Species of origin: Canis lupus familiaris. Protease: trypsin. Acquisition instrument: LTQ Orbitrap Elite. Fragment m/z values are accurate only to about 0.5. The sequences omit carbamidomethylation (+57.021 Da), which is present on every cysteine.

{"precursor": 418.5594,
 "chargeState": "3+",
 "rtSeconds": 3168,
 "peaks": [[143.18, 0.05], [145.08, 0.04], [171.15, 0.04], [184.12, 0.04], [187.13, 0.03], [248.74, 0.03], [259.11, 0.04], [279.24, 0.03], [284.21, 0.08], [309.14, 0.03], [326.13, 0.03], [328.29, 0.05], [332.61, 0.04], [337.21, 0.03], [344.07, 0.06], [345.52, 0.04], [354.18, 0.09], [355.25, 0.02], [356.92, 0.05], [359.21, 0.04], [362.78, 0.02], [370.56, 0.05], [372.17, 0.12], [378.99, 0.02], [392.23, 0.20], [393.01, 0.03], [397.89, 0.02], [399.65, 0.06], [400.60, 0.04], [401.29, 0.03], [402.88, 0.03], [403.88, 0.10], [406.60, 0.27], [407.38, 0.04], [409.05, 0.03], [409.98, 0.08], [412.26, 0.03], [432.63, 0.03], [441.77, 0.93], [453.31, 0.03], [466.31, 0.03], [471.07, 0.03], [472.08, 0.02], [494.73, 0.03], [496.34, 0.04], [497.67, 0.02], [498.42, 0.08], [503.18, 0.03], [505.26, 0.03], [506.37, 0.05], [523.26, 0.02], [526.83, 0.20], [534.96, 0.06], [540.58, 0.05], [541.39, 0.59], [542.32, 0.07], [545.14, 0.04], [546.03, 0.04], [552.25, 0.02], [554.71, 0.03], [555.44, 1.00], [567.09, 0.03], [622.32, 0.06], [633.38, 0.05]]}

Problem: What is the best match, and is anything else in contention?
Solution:
- GSGGIVSEAHLAR, probability 99%

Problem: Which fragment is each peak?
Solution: 145.08 [b2], 259.11 [b4], 354.18 [b5-H2O], 355.25 [b5-H2O M+1], 359.21 [y3], 372.17 [b5], 392.23 [y7^2], 441.77 [y8^2], 496.34 [y4], 498.42 [y9^2], 526.83 [y10^2], 555.44 [y11^2]

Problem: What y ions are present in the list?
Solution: y3, y4, y7, y8, y9, y10 and y11.